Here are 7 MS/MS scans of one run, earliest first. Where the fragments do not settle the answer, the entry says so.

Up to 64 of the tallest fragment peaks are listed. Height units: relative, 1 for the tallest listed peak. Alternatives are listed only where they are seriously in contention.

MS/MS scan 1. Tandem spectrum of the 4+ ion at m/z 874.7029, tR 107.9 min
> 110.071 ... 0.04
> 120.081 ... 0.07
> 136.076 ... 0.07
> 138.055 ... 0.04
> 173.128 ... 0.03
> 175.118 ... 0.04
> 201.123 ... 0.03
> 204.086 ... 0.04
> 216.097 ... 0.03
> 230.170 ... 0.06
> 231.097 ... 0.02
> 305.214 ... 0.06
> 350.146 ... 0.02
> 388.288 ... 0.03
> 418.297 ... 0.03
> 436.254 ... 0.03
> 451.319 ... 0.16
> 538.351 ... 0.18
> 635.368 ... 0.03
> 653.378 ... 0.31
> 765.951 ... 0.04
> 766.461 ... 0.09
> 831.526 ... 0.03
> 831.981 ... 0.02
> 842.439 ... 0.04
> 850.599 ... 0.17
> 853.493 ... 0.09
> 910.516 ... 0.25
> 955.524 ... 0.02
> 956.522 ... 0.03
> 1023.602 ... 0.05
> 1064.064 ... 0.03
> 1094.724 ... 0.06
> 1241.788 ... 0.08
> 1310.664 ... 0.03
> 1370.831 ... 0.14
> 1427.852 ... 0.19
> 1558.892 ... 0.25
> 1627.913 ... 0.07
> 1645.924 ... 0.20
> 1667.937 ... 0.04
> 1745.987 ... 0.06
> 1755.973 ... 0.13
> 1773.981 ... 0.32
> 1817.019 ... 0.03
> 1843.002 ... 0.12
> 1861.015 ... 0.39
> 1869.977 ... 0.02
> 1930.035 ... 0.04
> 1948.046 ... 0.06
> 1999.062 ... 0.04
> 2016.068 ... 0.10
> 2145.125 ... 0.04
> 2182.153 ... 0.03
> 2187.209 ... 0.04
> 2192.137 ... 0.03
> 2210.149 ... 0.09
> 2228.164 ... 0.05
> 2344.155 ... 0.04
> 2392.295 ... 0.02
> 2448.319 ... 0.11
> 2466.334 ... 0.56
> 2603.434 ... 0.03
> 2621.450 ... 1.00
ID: (tmtpro)-LK(tmtpro)PFFEGMSQSSS(ph)QTEIGSLN(deam)SK(tmtpro)
Estimated confidence: 90%
Close rivals: none in contention
Marked peaks:
120.081 → immonium F
173.128 → internal SL-CO
201.123 → internal SL
216.097 → internal SQ
231.097 → internal TE
305.214 → tag ion
418.297 → b1
451.319 → y1
538.351 → y2
635.368 → y3-H2O
653.378 → y3
766.461 → y4
850.599 → b2
853.493 → y5
910.516 → y6
1023.602 → y7
1094.724 → b4
1241.788 → b5
1370.831 → b6
1427.852 → b7
1558.892 → b8
1627.913 → b9-H2O
1645.924 → b9
1745.987 → a10
1755.973 → b10-H2O
1773.981 → b10
1843.002 → b11-H2O
1861.015 → b11
1930.035 → b12-H2O
1948.046 → b12
2145.125 → b14-H3PO4
2344.155 → b15

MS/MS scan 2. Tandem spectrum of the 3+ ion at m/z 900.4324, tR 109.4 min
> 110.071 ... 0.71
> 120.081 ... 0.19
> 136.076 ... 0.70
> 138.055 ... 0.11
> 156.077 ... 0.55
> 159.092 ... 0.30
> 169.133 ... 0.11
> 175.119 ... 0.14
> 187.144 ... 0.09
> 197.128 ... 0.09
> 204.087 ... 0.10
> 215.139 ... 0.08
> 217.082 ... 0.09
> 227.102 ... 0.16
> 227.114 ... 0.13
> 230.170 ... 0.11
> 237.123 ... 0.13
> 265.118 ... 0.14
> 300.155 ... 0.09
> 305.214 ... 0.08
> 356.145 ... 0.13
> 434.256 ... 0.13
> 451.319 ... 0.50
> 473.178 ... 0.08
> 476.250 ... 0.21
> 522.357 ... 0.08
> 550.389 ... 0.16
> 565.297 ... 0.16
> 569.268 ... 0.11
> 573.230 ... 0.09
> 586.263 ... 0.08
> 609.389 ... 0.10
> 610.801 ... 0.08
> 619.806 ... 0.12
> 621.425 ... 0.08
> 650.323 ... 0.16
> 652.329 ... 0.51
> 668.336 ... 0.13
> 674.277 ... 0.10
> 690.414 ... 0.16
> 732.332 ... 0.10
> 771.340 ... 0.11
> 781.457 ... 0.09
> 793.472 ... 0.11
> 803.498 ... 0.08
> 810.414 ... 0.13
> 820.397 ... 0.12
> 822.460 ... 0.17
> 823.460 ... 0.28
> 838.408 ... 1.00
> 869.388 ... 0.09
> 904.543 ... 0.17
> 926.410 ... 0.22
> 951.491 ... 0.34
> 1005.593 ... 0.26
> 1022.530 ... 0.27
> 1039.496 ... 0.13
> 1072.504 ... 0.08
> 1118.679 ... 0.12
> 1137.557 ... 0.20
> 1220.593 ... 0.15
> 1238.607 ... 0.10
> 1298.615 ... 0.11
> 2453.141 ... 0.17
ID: (tmtpro)-EMSWIADTYASTIGHYDINAH
Estimated confidence: 99%
Close rivals: none in contention
Marked peaks:
110.071 → immonium H
136.076 → immonium Y
156.077 → y1
159.092 → immonium W
187.144 → internal TI-CO
197.128 → internal TI-H2O
215.139 → internal TI
217.082 → internal DT
227.114 → y2
237.123 → internal TY-CO
265.118 → internal TY
300.155 → internal IAD
305.214 → tag ion
434.256 → b1
473.178 → internal GHYD
565.297 → b2
569.268 → y5
652.329 → b3
732.332 → y6
810.414 → a4
820.397 → b4-H2O
838.408 → b4
869.388 → y7
926.410 → y8
951.491 → b5
1022.530 → b6
1039.496 → y9
1137.557 → b7
1220.593 → b8-H2O
1238.607 → b8
1298.615 → y12

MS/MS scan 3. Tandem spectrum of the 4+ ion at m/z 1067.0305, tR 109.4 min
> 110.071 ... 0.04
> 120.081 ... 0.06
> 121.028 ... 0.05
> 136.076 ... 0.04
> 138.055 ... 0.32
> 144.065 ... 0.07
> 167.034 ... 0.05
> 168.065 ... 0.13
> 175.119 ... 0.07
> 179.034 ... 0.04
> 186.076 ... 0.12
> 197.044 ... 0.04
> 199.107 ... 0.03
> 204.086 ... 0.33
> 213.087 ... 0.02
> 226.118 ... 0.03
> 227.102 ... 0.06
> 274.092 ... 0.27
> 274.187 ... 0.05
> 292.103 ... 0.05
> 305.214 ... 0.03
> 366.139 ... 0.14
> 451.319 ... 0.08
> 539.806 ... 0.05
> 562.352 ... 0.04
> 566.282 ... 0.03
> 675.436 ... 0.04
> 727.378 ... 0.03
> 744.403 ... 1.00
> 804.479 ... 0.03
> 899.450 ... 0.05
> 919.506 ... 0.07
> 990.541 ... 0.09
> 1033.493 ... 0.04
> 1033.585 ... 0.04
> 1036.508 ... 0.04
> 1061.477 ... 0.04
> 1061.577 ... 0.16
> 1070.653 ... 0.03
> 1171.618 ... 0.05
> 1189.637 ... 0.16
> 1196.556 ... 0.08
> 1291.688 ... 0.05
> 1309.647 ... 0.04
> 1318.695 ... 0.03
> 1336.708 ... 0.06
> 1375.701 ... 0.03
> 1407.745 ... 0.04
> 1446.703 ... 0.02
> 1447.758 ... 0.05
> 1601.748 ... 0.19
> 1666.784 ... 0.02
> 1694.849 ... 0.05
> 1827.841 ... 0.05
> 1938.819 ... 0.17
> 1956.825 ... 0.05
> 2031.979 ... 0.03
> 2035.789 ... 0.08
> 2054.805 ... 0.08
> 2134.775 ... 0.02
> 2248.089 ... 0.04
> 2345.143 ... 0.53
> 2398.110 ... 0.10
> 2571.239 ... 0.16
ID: (tmtpro)-KEIEDAAQFATADPEPPLEELGYHIYSSDPPFEVR
Estimated confidence: 60%
Close rivals: K(tmtpro)EIEDAAQFATADPEPPLEELGYHIYSSDPPFEVR (confidence 40%)
Localization is not certain.
Marked peaks, assuming the first:
110.071 → immonium H
120.081 → immonium F
136.076 → immonium Y
175.119 → y1
199.107 → internal PE-CO
213.087 → internal DP
227.102 → internal PE
274.187 → y2
305.214 → tag ion
562.352 → b2
566.282 → internal PPLEE
675.436 → b3
727.378 → y6-NH3
744.403 → y6
804.479 → b4
919.506 → b5
990.541 → b6
1033.493 → y9
1033.585 → a7
1061.577 → b7
1171.618 → b8-H2O
1189.637 → b8
1196.556 → y10
1309.647 → y11
1318.695 → b9-H2O
1336.708 → b9
1407.745 → b10
1446.703 → y12
1666.784 → y14
1694.849 → b13
2248.089 → y19
2345.143 → y20
2571.239 → y22

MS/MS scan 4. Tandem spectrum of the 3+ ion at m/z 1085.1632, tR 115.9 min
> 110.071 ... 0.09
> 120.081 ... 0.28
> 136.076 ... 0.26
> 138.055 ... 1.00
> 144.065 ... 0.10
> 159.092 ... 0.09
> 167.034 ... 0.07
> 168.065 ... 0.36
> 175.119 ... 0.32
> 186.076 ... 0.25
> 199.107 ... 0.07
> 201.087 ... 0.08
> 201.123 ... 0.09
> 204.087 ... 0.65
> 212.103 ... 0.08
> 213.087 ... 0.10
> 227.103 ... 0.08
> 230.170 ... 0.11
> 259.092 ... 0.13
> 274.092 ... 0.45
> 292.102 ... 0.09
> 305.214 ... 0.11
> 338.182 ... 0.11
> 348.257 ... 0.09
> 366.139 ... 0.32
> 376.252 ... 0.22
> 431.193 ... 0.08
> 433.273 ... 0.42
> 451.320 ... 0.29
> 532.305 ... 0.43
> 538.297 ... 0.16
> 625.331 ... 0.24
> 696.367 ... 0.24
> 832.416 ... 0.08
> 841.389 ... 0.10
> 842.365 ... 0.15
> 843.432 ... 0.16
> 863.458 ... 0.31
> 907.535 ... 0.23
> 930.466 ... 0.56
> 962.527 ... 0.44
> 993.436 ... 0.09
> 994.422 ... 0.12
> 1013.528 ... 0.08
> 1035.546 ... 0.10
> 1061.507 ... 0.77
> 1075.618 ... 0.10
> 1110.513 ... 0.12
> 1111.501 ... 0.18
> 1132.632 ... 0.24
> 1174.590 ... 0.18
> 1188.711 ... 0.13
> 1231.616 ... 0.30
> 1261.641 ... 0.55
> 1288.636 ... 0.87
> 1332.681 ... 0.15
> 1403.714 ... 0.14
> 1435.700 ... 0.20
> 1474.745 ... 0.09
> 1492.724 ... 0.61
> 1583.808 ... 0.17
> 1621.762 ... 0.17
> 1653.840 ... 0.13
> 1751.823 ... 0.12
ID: (tmtpro)-ASS(ph)PN(deam)STVSNNSTEGFGGIMSFASSLYR
Estimated confidence: 45%
Close rivals: (tmtpro)-ASS(ph)PNSTVSNNSTEGFGGIMSFASSLYR picked at isotope +1 (confidence 15%); (tmtpro)-ASS(ph)PNSTVSNN(deam)STEGFGGIMSFASSLYR (confidence 15%); (tmtpro)-ASS(ph)PNSTVSN(deam)NSTEGFGGIMSFASSLYR (confidence 10%)
A deamidated peptide is hard to tell from a heavier isotope of the unmodified one.
Marked peaks, assuming the first:
120.081 → immonium F
136.076 → immonium Y
175.119 → y1
201.123 → internal TV
213.087 → internal PN(deam)
305.214 → tag ion
338.182 → y2
348.257 → a1
376.252 → b1
532.305 → b3-H3PO4
538.297 → y4
625.331 → y5
696.367 → y6
842.365 → b5
843.432 → y7
930.466 → y8
1061.507 → y9
1111.501 → b8-H2O
1174.590 → y10
1231.616 → y11
1288.636 → y12
1435.700 → y13
1492.724 → y14
1621.762 → y15

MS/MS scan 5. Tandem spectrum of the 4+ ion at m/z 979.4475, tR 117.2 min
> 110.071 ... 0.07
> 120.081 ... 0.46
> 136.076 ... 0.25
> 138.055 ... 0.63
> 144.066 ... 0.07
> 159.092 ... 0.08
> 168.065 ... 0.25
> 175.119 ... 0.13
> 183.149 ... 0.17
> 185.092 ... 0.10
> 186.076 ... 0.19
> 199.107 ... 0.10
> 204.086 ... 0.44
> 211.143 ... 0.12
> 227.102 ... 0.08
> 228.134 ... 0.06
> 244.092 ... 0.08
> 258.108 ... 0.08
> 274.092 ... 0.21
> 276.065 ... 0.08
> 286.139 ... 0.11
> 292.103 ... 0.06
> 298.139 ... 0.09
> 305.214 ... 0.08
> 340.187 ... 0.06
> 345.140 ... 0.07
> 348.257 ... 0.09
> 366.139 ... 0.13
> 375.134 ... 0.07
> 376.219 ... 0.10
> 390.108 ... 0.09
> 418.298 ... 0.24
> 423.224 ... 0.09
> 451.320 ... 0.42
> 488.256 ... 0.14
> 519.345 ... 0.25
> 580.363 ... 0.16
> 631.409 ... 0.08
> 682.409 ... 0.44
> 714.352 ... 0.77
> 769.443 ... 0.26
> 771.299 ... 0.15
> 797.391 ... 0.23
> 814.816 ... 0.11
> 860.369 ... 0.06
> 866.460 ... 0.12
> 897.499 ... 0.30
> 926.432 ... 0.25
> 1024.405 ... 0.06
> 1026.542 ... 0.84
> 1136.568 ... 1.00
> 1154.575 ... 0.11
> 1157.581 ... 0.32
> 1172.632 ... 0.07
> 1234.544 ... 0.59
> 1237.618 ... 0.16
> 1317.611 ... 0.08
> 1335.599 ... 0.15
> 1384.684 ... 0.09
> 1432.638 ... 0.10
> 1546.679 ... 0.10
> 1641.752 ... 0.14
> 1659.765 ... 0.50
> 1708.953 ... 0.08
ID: (tmtpro)-LTYSQEMC(cam)DNIQDMLGDLFTPIET(ph)PEAQNR picked at isotope +1
Estimated confidence: 98%
Close rivals: none in contention
Marked peaks:
120.081 → immonium F
136.076 → immonium Y
175.119 → y1
183.149 → internal PI-CO
199.107 → internal TP
211.143 → internal PI
227.102 → internal PE
228.134 → internal NI
244.092 → internal QD
258.108 → internal QE
276.065 → internal C(cam)D
286.139 → internal LGD
298.139 → internal PEA
305.214 → tag ion
340.187 → internal PIE
345.140 → internal SQE
375.134 → internal QDM
390.108 → internal C(cam)DN
418.298 → b1
488.256 → y4
519.345 → b2
682.409 → b3
714.352 → y6
769.443 → b4
797.391 → y7-H3PO4
897.499 → b5
926.432 → y8-H3PO4
1024.405 → y8
1026.542 → b6
1136.568 → y10-H3PO4
1157.581 → b7
1234.544 → y10
1237.618 → y11-H3PO4
1317.611 → b8
1335.599 → y11
1384.684 → y12-H3PO4
1432.638 → b9
1546.679 → b10
1641.752 → b11-H2O
1659.765 → b11

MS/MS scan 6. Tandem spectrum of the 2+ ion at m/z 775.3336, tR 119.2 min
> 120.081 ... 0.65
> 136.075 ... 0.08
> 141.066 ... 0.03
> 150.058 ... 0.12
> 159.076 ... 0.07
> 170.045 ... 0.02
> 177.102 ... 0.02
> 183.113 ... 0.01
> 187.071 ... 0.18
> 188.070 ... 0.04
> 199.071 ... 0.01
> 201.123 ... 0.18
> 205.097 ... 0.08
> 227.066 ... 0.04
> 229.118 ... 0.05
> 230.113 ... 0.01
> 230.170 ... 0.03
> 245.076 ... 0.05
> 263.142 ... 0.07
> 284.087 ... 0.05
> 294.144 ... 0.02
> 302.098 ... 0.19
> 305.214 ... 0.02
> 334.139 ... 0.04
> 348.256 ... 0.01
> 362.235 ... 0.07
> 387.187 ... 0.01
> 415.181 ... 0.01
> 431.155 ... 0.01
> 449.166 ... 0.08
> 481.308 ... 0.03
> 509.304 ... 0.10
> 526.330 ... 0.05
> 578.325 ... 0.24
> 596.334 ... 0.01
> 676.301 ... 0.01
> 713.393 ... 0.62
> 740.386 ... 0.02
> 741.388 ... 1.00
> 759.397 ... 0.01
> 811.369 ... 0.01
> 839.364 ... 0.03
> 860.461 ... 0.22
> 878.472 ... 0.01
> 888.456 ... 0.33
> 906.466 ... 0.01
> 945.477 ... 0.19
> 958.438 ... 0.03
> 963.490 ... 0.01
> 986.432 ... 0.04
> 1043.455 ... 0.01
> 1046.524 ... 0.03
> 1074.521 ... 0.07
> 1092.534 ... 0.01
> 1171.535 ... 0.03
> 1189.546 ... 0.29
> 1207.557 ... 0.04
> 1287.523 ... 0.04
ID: (tmtpro)-GFS(ph)YFGEDLM
Estimated confidence: 99%
Close rivals: none in contention
Marked peaks:
120.081 → immonium F
136.075 → immonium Y
150.058 → y1
159.076 → internal GE-CO
177.102 → internal FG-CO
187.071 → internal GE
201.123 → internal DL-CO
205.097 → internal FG
227.066 → internal ED-H2O
229.118 → internal DL
245.076 → internal ED
263.142 → y2
284.087 → internal GED-H2O
302.098 → internal GED
305.214 → tag ion
334.139 → internal FGE
362.235 → b1
415.181 → internal GEDL
449.166 → internal FGED
481.308 → a2
509.304 → b2
578.325 → b3-H3PO4
676.301 → b3
741.388 → b4-H3PO4
811.369 → a4
839.364 → b4
888.456 → b5-H3PO4
945.477 → b6-H3PO4
958.438 → a5
986.432 → b5
1043.455 → b6
1074.521 → b7-H3PO4
1189.546 → b8-H3PO4
1287.523 → b8

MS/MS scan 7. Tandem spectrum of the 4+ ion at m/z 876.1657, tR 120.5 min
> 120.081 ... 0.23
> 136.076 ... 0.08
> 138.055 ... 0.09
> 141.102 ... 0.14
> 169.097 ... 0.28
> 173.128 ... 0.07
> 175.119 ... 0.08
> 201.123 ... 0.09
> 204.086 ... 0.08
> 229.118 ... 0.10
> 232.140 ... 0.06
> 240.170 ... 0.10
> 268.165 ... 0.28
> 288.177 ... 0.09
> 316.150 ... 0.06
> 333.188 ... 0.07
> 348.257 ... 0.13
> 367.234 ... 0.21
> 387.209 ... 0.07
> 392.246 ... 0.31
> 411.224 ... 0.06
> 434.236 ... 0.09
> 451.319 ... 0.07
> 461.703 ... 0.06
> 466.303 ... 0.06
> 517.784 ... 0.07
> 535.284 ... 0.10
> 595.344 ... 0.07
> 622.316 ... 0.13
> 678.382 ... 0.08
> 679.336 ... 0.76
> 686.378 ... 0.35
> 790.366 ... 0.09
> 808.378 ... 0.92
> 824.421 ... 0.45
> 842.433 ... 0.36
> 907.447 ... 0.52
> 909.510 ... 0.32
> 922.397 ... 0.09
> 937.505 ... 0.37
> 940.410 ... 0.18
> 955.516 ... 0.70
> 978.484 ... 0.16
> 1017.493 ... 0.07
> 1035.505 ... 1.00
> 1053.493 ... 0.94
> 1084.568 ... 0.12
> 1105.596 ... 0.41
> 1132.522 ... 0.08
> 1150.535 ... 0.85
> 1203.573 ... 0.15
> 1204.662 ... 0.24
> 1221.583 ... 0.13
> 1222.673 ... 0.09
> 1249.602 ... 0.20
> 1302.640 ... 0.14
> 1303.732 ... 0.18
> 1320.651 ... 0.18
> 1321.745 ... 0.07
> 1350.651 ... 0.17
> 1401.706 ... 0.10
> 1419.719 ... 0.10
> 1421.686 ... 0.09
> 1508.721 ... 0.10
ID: (tmtpro)-SPS(ph)QS(ph)SLPAVVVETFSATVN(deam)GAVEGSTTTGR
Estimated confidence: 90%
Close rivals: none in contention
Marked peaks:
120.081 → immonium F
141.102 → internal PA-CO
169.097 → internal PA
173.128 → internal SL-CO
175.119 → y1
201.123 → internal SL
229.118 → internal VE
232.140 → y2
268.165 → internal PAV
316.150 → internal TVN(deam)
333.188 → y3
367.234 → internal PAVV
392.246 → b1
434.236 → y4
466.303 → internal PAVVV
535.284 → y5
595.344 → internal PAVVVE
622.316 → y6
679.336 → y7
686.378 → b4-H3PO4
790.366 → y8-H2O
808.378 → y8
907.447 → y9
940.410 → b6-H3PO4
978.484 → y10
1017.493 → y11-H2O
1035.505 → y11
1053.493 → b7-H3PO4
1132.522 → y12-H2O
1150.535 → y12
1221.583 → b9-H3PO4
1249.602 → y13
1320.651 → b10-H3PO4
1350.651 → y14
1419.719 → b11-H3PO4
1421.686 → y15
1508.721 → y16

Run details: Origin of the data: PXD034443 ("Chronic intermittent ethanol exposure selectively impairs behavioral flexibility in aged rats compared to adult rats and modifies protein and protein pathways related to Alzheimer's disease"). The sample derives from Rattus norvegicus. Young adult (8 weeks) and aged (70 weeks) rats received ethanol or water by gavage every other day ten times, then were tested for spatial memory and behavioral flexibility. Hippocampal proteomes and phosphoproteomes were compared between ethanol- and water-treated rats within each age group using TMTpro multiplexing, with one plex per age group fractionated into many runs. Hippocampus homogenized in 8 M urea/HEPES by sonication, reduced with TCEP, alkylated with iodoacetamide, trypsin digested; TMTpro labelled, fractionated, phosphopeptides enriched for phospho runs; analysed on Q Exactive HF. Recorded for this sample: material: hippocampus; time: young adult (8 weeks old at start); extract: phosphopeptide enrichment; tmt mix: ethanol gavage and water gavage rats; fraction: 3. The digesting enzyme was trypsin. The spectra were recorded on Q Exactive HF.